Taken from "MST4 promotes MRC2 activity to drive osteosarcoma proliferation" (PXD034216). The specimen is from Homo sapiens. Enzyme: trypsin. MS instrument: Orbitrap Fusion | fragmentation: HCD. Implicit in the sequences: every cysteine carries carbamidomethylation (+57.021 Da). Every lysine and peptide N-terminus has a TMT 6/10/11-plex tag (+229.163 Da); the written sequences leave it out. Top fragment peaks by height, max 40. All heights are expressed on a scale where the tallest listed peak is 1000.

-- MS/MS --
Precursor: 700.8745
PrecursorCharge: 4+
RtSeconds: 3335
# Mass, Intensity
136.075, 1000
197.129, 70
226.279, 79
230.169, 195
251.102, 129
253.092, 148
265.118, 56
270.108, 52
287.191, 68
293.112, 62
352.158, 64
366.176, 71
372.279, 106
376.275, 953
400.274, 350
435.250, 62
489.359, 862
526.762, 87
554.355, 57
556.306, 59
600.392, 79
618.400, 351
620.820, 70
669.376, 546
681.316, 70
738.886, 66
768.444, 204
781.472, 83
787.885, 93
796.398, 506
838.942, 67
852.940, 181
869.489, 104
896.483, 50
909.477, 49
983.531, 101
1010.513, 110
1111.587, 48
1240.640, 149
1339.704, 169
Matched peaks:
- y1, 376.275
- y2, 489.359
- y3, 618.400
- y4, 781.472
- y5, 896.483
- b1, 287.191
- b2, 400.274
- b4, 554.355
- b5, 669.376
- b6, 768.444
- b7, 869.489
- b8, 983.531
- b9, 1111.587
- b10, 1240.640
- b11, 1339.704
- b12^2, 738.886
- b13^2, 796.398
- b14^2, 852.940
- b15^2, 909.477
- b17^2, 1010.513
- y3-H2O, 600.392
- b13-NH3^2, 787.885
- a2, 372.279
- internal HD, 253.092
- internal YE-CO, 265.118
- internal PGD, 270.108
- internal YE, 293.112
- internal EVH, 366.176
- Imm-Y, 136.075
- intact tag, 230.169
Proposed sequence: GLPGDVTNQEVHDLLSDYELK - near certain, 99%
PTMs: only the fixed ones
Formula: C118[13C]8H200N28[15N]2O41
From protein: Ribonucleoprotein PTB-binding 1 (RAVER1, Q8IY67)
Residues: 65-85
Taxon: Homo sapiens
Measured neutral mass: 2799.469 Da
Order not fixed by the main ion series: P3-G4